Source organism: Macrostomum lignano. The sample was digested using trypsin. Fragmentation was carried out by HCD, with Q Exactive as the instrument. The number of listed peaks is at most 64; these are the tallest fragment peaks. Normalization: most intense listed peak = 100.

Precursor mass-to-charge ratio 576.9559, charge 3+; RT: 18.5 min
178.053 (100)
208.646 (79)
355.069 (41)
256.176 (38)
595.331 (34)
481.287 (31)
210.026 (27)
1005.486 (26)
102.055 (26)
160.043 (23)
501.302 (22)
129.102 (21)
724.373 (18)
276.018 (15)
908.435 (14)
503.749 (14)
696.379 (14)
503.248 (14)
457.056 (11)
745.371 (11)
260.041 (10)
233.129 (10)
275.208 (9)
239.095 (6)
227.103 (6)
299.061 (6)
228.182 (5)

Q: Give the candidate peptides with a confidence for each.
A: RVPQNEPYDEPEKK
Conf.: 0.99

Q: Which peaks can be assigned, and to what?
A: 275.208: y2, 501.302: y4, 745.371: y6, 908.435: y7, 1005.486: y8, 503.248: y8++, 256.176: b2, 481.287: b4, 595.331: b5, 724.373: b6, 129.102: y1-H2O, 228.182: a2, 696.379: a6, 102.055: imm(E), 503.749: y8++ iso1

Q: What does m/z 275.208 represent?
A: Assignment for m/z 275.208: y2, i.e. the last 2 residues (KK), charge 1+.

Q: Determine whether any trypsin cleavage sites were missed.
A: Yes, 2: after R1 and K13.